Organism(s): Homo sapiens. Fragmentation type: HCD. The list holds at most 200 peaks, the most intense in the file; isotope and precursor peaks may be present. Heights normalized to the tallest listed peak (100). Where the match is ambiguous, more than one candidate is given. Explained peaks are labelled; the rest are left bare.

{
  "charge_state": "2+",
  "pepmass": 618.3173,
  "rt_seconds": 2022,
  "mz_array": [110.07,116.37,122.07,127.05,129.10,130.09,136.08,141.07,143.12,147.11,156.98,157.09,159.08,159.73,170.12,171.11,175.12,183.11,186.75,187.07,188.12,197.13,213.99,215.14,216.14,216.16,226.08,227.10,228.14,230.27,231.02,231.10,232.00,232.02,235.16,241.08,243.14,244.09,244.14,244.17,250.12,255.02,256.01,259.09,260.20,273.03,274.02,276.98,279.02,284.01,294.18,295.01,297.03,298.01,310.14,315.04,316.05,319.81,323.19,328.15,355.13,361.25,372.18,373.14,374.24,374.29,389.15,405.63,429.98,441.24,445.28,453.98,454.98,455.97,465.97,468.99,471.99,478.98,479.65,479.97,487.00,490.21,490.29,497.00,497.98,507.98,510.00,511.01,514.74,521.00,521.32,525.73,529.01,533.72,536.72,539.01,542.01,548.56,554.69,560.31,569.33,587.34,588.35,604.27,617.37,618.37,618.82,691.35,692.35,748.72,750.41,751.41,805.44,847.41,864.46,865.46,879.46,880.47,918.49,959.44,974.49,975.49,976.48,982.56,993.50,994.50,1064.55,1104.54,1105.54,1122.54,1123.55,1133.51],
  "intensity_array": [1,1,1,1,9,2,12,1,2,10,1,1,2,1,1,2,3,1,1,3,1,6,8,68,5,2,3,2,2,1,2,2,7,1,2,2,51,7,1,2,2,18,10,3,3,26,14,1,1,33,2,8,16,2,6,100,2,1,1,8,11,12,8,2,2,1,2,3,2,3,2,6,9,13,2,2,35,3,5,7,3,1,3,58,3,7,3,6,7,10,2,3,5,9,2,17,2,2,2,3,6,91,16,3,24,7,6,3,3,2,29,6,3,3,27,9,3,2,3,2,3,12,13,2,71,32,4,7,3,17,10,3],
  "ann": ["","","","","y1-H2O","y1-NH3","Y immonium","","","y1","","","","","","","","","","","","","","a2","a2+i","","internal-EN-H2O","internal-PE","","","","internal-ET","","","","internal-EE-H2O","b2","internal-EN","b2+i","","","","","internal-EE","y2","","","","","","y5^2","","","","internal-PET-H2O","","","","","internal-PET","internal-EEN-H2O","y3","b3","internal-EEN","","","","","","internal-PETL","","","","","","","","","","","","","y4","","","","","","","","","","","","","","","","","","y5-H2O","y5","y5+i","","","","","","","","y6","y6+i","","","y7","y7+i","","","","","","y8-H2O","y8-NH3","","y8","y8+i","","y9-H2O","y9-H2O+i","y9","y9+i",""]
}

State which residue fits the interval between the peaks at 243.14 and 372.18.
The two peaks differ by 129.04; this matches glutamate (E), residue mass 129.04.

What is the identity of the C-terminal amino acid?
That is lysine (K).

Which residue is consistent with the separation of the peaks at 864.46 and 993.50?
Peak-to-peak difference 129.04; matches glutamate (E), residue mass 129.04.

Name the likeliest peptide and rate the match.
LEENYPETLK, high, 99%

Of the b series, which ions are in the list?
b2 and b3.

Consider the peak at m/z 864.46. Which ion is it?
m/z 864.46 = y7; the last 7 residues (NYPETLK), charge 1+.